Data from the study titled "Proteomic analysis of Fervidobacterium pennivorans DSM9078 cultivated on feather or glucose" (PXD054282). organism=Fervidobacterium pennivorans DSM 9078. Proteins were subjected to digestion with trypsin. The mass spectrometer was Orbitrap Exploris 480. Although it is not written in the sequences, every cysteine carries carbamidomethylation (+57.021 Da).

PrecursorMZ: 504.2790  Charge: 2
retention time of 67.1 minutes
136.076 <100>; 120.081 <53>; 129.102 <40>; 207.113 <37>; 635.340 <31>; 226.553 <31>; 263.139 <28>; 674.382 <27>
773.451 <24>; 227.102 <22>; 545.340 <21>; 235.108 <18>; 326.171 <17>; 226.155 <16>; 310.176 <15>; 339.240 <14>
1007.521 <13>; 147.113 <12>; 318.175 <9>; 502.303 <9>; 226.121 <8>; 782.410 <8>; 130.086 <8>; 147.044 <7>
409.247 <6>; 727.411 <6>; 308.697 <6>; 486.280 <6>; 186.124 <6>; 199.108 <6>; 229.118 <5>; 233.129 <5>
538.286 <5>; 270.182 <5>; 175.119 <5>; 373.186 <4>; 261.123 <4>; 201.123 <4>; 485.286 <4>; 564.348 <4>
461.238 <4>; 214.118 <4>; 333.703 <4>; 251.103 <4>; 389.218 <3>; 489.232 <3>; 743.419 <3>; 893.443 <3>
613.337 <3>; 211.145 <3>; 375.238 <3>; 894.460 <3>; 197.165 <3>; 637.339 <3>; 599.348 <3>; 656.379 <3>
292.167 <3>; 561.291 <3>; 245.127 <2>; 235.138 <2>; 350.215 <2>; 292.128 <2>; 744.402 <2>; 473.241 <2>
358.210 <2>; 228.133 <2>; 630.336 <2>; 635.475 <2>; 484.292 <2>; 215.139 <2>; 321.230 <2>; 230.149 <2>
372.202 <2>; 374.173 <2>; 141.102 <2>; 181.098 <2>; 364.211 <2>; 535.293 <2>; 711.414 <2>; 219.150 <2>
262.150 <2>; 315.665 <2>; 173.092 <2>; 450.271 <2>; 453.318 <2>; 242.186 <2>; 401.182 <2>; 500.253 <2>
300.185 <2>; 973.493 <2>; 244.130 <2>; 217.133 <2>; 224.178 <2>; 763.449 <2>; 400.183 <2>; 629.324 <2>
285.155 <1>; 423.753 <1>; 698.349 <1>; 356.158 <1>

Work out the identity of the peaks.
175.119	y1
262.150	y2
375.238	y3
545.340	y5
674.382	y6
773.451	y7
235.108	b2
245.127	y2-17
358.210	y3-17
207.113	a2
120.081	imm. F

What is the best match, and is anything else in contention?
SFVEGILSR
Assignment confidence: 98%
Apparently also in the isolation window: YPKLPQFPEVYK (3+), giving y1 147.113, b2 261.123, y2 310.176, b3 389.218, y3 409.247, b4 502.303, y4 538.286, y5 635.340, b6 727.411, y6 782.410, y8 1007.521